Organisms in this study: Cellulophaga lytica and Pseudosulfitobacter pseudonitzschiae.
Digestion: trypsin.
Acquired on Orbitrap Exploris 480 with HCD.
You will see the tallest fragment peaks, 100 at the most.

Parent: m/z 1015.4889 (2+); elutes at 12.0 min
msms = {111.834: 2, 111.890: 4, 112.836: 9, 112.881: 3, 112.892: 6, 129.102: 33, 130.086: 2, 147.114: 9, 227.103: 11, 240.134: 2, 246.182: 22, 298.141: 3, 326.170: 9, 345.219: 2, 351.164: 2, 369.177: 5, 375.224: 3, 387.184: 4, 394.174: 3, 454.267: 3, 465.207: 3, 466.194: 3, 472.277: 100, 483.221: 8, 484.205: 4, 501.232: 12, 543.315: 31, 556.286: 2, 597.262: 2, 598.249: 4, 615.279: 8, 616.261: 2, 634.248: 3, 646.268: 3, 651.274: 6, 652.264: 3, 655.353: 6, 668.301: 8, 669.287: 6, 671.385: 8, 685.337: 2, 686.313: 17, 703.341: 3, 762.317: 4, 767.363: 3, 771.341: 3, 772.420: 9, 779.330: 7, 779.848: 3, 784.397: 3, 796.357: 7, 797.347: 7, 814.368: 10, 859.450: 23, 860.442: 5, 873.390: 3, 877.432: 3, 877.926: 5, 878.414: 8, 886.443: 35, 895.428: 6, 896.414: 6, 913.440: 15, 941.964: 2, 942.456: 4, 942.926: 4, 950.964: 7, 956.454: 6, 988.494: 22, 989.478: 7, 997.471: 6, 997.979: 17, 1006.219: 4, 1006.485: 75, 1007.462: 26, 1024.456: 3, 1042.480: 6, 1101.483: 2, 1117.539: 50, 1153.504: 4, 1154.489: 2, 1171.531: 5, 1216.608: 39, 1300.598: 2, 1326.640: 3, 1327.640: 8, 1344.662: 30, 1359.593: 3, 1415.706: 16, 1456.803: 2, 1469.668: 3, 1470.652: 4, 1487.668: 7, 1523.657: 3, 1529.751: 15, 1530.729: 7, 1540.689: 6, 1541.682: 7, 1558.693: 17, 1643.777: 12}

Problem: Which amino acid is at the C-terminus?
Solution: Lysine, symbol K.

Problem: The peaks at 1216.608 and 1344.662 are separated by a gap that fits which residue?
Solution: Taking the difference yields 128.054, in agreement with glutamine (Q), residue mass 128.059.

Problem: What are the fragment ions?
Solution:
mz,ion
147.114,y1 +K
246.182,y2 +V
375.224,y3 +E
472.277,y4 +P
543.315,y5 +A
671.385,y6 +Q
772.420,y7 +T
859.450,y8 +S
988.494,y9 +E
1117.539,y10 +E
1216.608,y11 +V
1344.662,y12 +Q
1415.706,y13 +A
1529.751,y14 +N
1643.777,y15 +N
886.443,y16(2+) +K
950.964,y17(2+) +E
387.184,b3 +EEK
501.232,b4 +N
615.279,b5 +N
686.313,b6 +A
814.368,b7 +Q
913.440,b8 +V
1042.480,b9 +E
1171.531,b10 +E
1359.593,b12 +ST
1487.668,b13 +Q
1558.693,b14 +A
779.848,b14(2+)
129.102,y1-H2O
130.086,y1-NH3
454.267,y4-H2O
1326.640,y12-H2O
1327.640,y12-NH3
877.432,y16-H2O(2+)
877.926,y16-NH3(2+)
941.964,y17-H2O(2+)
942.456,y17-NH3(2+)
369.177,b3-H2O
483.221,b4-H2O
484.205,b4-NH3
597.262,b5-H2O
598.249,b5-NH3
668.301,b6-H2O
669.287,b6-NH3
796.357,b7-H2O
797.347,b7-NH3
895.428,b8-H2O
896.414,b8-NH3
1024.456,b9-H2O
1153.504,b10-H2O
1154.489,b10-NH3
1469.668,b13-H2O
1470.652,b13-NH3
1540.689,b14-H2O
1541.682,b14-NH3
771.341,b14-NH3(2+)
1006.485,prec-H2O(2+)
227.103,int(PE)
298.141,int(APE)
326.170,int(PEV)

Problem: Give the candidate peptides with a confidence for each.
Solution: EEKNNAQVEESTQAPEVK
Certainty: 99%
Competing matches: -